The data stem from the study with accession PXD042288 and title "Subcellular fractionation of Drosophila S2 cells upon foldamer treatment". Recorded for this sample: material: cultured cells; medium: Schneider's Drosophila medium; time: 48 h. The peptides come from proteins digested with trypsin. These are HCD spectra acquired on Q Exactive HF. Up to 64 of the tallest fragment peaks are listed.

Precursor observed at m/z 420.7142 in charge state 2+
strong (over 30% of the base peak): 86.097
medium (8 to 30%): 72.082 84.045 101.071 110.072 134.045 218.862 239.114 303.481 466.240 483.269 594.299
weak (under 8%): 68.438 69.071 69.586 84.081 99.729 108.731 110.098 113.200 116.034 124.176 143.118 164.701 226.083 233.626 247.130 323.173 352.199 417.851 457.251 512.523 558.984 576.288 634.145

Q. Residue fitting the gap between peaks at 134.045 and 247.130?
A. A gap of 113.085 fits leucine or isoleucine (L/I), residue mass 113.084.

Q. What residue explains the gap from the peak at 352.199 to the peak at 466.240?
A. Taking the difference yields 114.041, in agreement with asparagine (N), residue mass 114.043.

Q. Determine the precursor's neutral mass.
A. 839.414 Da [(m/z − 1.00728) × 2].

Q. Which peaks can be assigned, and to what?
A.
y1: 134.045
y2: 247.130
b2: 239.114
b3: 352.199
b4: 466.240
b4 2+: 233.626
b5: 594.299
y1-H2O: 116.034
b5-H2O: 576.288
imm Q-NH3: 84.045
imm L/I: 86.097
imm Q: 101.071
imm H: 110.072

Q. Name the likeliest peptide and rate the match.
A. HTLNQID
Certainty: high